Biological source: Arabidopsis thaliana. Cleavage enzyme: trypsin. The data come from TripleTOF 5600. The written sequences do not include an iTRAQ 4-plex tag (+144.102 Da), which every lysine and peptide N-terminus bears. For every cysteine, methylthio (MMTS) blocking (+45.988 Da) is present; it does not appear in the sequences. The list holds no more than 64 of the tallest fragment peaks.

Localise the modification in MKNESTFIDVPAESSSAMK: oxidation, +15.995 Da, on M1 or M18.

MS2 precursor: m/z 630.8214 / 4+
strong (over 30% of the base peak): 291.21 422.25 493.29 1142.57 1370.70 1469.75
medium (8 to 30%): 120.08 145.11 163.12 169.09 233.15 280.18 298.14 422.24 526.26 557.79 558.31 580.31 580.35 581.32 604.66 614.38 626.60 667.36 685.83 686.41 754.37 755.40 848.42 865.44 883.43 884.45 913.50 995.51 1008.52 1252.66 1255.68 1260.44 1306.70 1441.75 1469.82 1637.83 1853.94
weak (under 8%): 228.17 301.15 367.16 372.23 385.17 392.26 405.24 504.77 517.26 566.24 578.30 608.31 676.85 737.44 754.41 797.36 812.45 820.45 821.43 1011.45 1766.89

The modified residue is M1: M[Oxidation]KNESTFIDVPAESSSAMK. For y3 at 493.29, b9 at 1370.70 and b10 at 1469.75, M1 gives a match and placement on M18 gives none.

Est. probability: 99%
Peak assignments:
291.21	y1
298.14	int PAE
385.17	int PAES
405.24	y2-NH3
422.25	y2
493.29	y3
517.26	y9-H2O++
526.26	y9++
667.36	y5
676.85	b9-H2O++
754.37	y13-H2O++
848.42	y15-H2O++
883.43	y7
995.51	b6
1142.57	b7
1255.68	b8
1370.70	b9
1469.75	b10
1637.83	b12
1766.89	b13
1853.94	b14